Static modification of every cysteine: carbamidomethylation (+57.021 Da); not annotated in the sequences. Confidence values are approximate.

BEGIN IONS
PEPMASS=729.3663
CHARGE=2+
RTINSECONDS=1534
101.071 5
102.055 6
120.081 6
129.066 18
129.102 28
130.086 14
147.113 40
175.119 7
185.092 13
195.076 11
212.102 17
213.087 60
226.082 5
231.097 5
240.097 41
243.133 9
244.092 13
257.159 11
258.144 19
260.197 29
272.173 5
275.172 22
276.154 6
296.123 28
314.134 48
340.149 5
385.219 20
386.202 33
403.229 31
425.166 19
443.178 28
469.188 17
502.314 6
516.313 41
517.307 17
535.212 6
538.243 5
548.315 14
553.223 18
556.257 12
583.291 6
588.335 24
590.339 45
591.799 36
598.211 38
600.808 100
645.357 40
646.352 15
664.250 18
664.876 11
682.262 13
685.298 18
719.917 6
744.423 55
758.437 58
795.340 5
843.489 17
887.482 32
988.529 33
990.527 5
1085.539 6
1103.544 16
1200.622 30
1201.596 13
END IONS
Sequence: QQPDTELEIQQK picked at isotope +1
Estimated probability: 0.85
Calculated monoisotopic mass: 1455.7205 Da
Protein's organism: Homo sapiens
Order not fixed by the main ion series: none
Fragment assignments: 101.07 -> a1, 102.06 -> imm. E, 129.10 -> y1-H2O, 130.09 -> y1-NH3, 147.11 -> y1, 185.09 -> int PD-CO, 213.09 -> int PD, 231.10 -> int TE, 240.10 -> b2-NH3, 243.13 -> int EL, 257.16 -> y2-H2O, 258.14 -> y2-NH3, 275.17 -> y2, 296.12 -> int PDT-H2O, 314.13 -> int PDT, 385.22 -> y3-H2O, 386.20 -> y3-NH3, 403.23 -> y3, 443.18 -> int PDTE, 516.31 -> y4, 553.22 -> b5-NH3, 556.26 -> int PDTEL, 591.80 -> y10-H2O 2+, 600.81 -> y10 2+, 645.36 -> y5, 682.26 -> b6-NH3, 685.30 -> int PDTELE, 758.44 -> y6, 795.34 -> b7-NH3, 887.48 -> y7, 988.53 -> y8, 1085.54 -> y9-H2O, 1103.54 -> y9, 1200.62 -> y10

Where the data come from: The sample under study is from Homo sapiens. Conditions of this sample: run type: fraction series; strain: MHCC97H; material: cells; health: hepatocellular carcinoma; method: Q Exactive, data-dependent LC-MS/MS; fraction: fraction 16. Fragmented using HCD.